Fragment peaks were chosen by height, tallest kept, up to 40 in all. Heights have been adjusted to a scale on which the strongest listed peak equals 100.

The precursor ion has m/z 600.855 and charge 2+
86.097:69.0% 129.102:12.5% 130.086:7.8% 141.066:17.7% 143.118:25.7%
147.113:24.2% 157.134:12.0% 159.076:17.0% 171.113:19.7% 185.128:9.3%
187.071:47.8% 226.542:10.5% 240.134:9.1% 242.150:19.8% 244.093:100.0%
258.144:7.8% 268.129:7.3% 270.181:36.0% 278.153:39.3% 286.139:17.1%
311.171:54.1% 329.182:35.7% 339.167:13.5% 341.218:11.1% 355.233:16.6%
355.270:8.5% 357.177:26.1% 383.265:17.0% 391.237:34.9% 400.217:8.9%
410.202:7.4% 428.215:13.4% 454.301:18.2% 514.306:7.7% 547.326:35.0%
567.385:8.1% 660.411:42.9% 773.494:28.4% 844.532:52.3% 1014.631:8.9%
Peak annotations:
147.11: y_1
278.15: y_2
391.24: y_3
547.33: y_5
660.41: y_6
773.49: y_7
844.53: y_8
1014.63: y_10
187.07: b_2
244.09: b_3
357.18: b_4
428.22: b_5
129.10: y_1-H2O
130.09: y_1-NH3
339.17: b_4-H2O
410.20: b_5-H2O
159.08: a_2
329.18: a_4
400.22: a_5
143.12: int. GL-CO
157.13: int. LA-CO
171.11: int. GL
185.13: int. LA
242.15: int. GLA
270.18: int. IGV
286.14: int. DGL
355.23: int. GLAI
383.27: int. IIGV
86.10: immonium L/I
ID: ADGLAIIGVLMK
Confidence in the match: 99%
Modifications: none
Molecular formula: C54H97N13O15S
Matched intensity: 83%
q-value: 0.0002
Species: Rattus norvegicus
Precursor neutral mass: 1199.695 Da

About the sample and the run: The biological material was derived from Rattus norvegicus. Experimental condition: strain: Wistar; material: cerebrospinal fluid extracellular vesicles; extract: size-exclusion EV isolation, RIPA lysis, tryptic digest. Protease for the digest: trypsin. Instrument of acquisition: Q Exactive HF-X.